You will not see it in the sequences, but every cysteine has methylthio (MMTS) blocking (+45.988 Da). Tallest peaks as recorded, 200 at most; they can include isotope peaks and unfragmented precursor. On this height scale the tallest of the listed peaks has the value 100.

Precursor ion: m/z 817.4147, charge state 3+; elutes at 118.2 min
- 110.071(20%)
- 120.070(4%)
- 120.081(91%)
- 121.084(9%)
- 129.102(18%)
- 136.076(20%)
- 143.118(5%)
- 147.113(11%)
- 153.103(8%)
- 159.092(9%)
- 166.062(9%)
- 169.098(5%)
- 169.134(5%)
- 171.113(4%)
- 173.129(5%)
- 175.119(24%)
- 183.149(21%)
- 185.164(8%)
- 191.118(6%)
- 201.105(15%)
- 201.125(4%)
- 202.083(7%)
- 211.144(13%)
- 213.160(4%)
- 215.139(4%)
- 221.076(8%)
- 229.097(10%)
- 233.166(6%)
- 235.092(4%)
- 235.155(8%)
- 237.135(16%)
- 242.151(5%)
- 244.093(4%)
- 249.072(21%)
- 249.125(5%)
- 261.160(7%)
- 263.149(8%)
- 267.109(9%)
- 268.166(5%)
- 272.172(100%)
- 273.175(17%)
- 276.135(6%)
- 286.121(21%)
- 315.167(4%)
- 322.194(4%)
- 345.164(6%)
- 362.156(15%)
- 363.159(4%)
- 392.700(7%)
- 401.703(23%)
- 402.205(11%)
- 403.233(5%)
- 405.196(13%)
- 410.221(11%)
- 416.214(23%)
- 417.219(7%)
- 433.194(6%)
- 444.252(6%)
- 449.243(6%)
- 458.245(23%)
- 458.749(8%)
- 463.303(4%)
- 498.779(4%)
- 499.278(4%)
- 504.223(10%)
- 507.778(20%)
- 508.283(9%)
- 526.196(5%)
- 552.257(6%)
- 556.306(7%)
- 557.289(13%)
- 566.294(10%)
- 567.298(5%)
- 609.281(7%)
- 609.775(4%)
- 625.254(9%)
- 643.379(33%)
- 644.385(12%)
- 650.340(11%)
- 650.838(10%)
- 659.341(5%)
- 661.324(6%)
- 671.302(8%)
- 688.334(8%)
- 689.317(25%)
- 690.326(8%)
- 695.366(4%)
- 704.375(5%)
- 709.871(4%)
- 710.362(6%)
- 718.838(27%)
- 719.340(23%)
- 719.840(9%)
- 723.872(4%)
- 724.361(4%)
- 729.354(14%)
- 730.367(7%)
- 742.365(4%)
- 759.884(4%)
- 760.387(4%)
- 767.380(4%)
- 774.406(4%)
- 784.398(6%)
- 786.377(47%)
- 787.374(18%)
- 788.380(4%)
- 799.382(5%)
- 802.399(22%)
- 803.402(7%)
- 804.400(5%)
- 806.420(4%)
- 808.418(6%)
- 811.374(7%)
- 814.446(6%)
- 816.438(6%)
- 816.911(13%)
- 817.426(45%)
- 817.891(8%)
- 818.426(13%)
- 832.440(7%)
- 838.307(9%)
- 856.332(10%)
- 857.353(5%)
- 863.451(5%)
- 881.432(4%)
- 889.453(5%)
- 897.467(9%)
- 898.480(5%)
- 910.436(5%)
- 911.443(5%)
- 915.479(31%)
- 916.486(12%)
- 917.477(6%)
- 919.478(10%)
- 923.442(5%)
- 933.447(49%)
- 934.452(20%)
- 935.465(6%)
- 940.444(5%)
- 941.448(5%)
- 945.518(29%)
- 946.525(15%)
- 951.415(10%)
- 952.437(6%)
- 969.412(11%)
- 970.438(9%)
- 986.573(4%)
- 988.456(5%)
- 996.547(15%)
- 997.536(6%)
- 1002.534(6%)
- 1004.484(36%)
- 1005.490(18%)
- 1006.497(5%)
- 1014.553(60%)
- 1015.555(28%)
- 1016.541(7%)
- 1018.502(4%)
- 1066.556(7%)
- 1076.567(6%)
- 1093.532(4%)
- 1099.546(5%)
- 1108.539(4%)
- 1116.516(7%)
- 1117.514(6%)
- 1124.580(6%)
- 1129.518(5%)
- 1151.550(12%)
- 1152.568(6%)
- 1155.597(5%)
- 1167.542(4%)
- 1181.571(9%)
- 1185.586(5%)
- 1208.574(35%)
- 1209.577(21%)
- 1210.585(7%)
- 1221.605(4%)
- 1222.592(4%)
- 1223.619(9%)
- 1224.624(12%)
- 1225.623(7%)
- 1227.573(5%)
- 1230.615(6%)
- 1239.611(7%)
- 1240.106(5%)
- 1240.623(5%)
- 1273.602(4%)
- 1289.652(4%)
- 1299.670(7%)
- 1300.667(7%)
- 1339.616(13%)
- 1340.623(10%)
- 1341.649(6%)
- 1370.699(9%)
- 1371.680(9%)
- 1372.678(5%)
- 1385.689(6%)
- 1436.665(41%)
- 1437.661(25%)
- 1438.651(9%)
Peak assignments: 110.071 [Imm-H], 120.081 [Imm-F], 121.084 [Imm-F iso1], 136.076 [Imm-Y], 159.092 [Imm-W], 175.119 [y1+], 185.164 [int(LV-CO)], 213.160 [int(LV)], 237.135 [int(VH)], 267.109 [b2+], 276.135 [int(GFA)], 286.121 [int(PMG)], 345.164 [b5++], 392.700 [b6-H2O++], 401.703 [b6++], 402.205 [b6++ iso1], 403.233 [y3+], 433.194 [int(PMGF)], 449.243 [b7-H2O++], 458.245 [b7++], 458.749 [b7++ iso1], 463.303 [int(VHIL)], 498.779 [b8-H2O++], 499.278 [b8-H2O++ iso1], 507.778 [b8++], 508.283 [b8++ iso1], 552.257 [b4+], 556.306 [b9++], 566.294 [y4+], 567.298 [y4+ iso1], 650.340 [b11++], 650.838 [b11++ iso1], 661.324 [a5+], 671.302 [b5-H2O+], 689.317 [b5+], 690.326 [b5+ iso1], 718.838 [y12++], 719.340 [y12++ iso1], 719.840 [y12++ iso2], 723.872 [b12++], 729.354 [y5+], 774.406 [a6+], 786.377 [y6+], 787.374 [y6+ iso1], 788.380 [y6+ iso2], 802.399 [b6+], 803.402 [b6+ iso1], 804.400 [b6+ iso2], 897.467 [b7-H2O+], 915.479 [b7+], 916.486 [b7+ iso1], 933.447 [y7+], 934.452 [y7+ iso1], 996.547 [b8-H2O+], 1004.484 [y8+], 1005.490 [y8+ iso1], 1006.497 [y8+ iso2], 1014.553 [b8+], 1015.555 [b8+ iso1], 1151.550 [y9+], 1152.568 [y19-NH3++], 1208.574 [y10+], 1209.577 [y10+ iso1], 1210.585 [y10+ iso2], 1299.670 [b11+], 1300.667 [b11+ iso1], 1339.616 [y11+], 1340.623 [y11+ iso1], 1436.665 [y12+], 1437.661 [y12+ iso1]
Peptide candidates:
* EHWVHILVPMGFAFGYYLDR	99%
Mods: none
Calculated mass: 2449.2041 Da
Explained intensity: 50%
From protein: NADH dehydrogenase [ubiquinone] 1 beta subcomplex subunit 1 (Ndufb1, P0DN35)
Observed mass: 2449.222 Da
Residues the ladder does not order: E1-H2, W3-V4, L18-D19

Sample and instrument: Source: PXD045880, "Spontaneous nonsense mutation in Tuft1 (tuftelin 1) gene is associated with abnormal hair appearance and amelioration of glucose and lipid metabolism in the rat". Source organism: Rattus norvegicus. The study asks how a spontaneous nonsense mutation in the Tuft1 gene, found in the BXH6 recombinant inbred rat strain, affects glucose and lipid metabolism. Liver proteomes of four wild-type and four Tuft1 mutant BXH6 rats were compared by label-free DDA proteomics. Recorded for this sample: strain: BXH6 recombinant inbred; material: liver; genotype: wild type. Digestion was done with trypsin. Mass spectrometer: Orbitrap Exploris 480. Fragmentation method: HCD.